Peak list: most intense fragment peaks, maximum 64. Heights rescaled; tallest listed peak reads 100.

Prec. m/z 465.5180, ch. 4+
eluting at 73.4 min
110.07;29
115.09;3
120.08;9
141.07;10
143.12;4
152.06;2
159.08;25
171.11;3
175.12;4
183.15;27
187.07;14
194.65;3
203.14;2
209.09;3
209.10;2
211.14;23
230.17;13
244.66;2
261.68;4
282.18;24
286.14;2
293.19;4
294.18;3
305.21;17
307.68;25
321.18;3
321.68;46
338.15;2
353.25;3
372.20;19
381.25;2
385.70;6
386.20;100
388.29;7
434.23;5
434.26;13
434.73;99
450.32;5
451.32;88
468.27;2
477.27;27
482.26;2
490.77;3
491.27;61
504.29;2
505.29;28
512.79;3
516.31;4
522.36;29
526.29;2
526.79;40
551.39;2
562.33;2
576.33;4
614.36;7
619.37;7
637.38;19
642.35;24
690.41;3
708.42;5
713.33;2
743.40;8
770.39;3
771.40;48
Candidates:
1. (+304.21)-EAHEPLAVADAK(+304.21), 99%
Mods: a TMTpro tag on the N-terminus and a TMTpro tag on K12
Molecular formula: C70[13C]14H137N17[15N]4O25
Theoretical neutral mass: 1858.0446 Da
Precursor error: -0.9 ppm
Residues the ladder does not order: none
Annotated peaks: 110.07 (imm H); 143.12 (AV-CO internal); 159.08 (AD-CO internal); 171.11 (AV internal); 183.15 (PL-CO internal); 187.07 (AD internal); 209.10 (AH internal); 211.14 (PL internal); 261.68 (y2++); 282.18 (PLA internal); 286.14 (VAD internal); 305.21 (whole tag); 321.68 (b3++); 338.15 (AHE internal); 381.25 (PLAV internal); 386.20 (b4++); 434.26 (b1); 434.73 (b5++); 451.32 (y1); 482.26 (b6-H2O++); 491.27 (b6++); 505.29 (b2); 522.36 (y2); 526.79 (b7++); 576.33 (b8++); 614.36 (a3); 619.37 (y3-H2O); 637.38 (y3); 642.35 (b3); 690.41 (y4-H2O); 708.42 (y4); 743.40 (a4); 771.40 (b4)

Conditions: The sample was sourced from Homo sapiens. Digested with trypsin. Setup: Orbitrap Exploris 480, HCD.